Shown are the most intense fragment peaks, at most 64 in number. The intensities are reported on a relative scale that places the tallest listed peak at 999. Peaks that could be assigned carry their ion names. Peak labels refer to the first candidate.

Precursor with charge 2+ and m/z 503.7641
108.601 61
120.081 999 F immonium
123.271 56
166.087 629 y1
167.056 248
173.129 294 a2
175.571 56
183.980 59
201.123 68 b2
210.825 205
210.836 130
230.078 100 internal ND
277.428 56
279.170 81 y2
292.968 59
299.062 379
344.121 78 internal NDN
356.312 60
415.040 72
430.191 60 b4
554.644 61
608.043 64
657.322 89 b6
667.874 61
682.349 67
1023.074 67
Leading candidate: SINDNIAIF [99%]
Monoisotopic mass: 1005.5131 Da
Explained intensity: 58%
Neutral mass: 1005.514 Da

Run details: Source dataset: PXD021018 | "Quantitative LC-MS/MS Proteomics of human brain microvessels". The sample under study is from Homo sapiens. The sample: material: brain microvessels; extract: tryptic peptides (FASP). Digest: trypsin. Mass spectrometer Q Exactive HF, fragmentation HCD.